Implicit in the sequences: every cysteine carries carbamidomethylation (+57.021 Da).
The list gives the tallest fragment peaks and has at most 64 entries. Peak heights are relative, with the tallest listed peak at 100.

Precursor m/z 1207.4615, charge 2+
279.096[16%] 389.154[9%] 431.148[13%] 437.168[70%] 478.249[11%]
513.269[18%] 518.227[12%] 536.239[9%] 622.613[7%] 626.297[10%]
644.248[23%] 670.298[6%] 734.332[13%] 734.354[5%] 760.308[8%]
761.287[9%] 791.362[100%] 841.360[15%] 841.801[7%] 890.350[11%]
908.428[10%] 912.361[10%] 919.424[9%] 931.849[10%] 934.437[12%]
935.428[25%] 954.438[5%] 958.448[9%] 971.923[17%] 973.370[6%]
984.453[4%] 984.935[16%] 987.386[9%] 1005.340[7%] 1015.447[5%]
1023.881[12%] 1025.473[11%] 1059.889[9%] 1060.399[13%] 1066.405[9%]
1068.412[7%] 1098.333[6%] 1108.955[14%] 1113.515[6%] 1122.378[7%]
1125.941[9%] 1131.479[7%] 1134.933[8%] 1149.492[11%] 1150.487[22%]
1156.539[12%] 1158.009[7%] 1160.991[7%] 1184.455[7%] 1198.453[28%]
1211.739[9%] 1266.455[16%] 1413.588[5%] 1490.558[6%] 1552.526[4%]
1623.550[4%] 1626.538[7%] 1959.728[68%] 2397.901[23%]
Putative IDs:
- AEGAEGEDEDDFDDGAGPTVSAME (90%)
Molecular formula: C96H140N24O47S
Monoisotopic mass: 2412.9023 Da
Mass error: +2.5 ppm
Bond coverage: 9 of 23
Source protein: RNA polymerase sigma factor RpoD (rpoD, P52324)
Protein's organism: Caulobacter vibrioides
Specificity: one end was not made by the enzyme
Matched peaks:
279.096[16%] [y2+] 389.154[9%] [none] 431.148[13%] [none] 437.168[70%] [y4+] 478.249[11%] [none]
513.269[18%] [none] 518.227[12%] [y5-H2O+] 536.239[9%] [y5+] 622.613[7%] [none] 626.297[10%] [none]
644.248[23%] [b7+] 670.298[6%] [none] 734.332[13%] [y7+] 734.354[5%] [none] 760.308[8%] [none]
761.287[9%] [none] 791.362[100%] [y8+] 841.360[15%] [none] 841.801[7%] [none] 890.350[11%] [none]
908.428[10%] [none] 912.361[10%] [none] 919.424[9%] [y10+] 931.849[10%] [none] 934.437[12%] [none]
935.428[25%] [none] 954.438[5%] [none] 958.448[9%] [none] 971.923[17%] [none] 973.370[6%] [none]
984.453[4%] [none] 984.935[16%] [none] 987.386[9%] [none] 1005.340[7%] [none] 1015.447[5%] [none]
1023.881[12%] [none] 1025.473[11%] [none] 1059.889[9%] [none] 1060.399[13%] [none] 1066.405[9%] [none]
1068.412[7%] [none] 1098.333[6%] [none] 1108.955[14%] [none] 1113.515[6%] [none] 1122.378[7%] [none]
1125.941[9%] [none] 1131.479[7%] [y12-H2O+] 1134.933[8%] [none] 1149.492[11%] [y12+] 1150.487[22%] [none]
1156.539[12%] [none] 1158.009[7%] [none] 1160.991[7%] [none] 1184.455[7%] [none] 1198.453[28%] [precursor-H2O++]
1211.739[9%] [none] 1266.455[16%] [none] 1413.588[5%] [none] 1490.558[6%] [none] 1552.526[4%] [b15+]
1623.550[4%] [b16+] 1626.538[7%] [none] 1959.728[68%] [b20-H2O+] 2397.901[23%] [none]

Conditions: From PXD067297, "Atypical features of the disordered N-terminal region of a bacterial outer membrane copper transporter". Taxon: Caulobacter vibrioides NA1000. The sample: strain: NA1000; medium: PYE. The peptides come from proteins digested with trypsin. These spectra were measured on timsTOF Pro.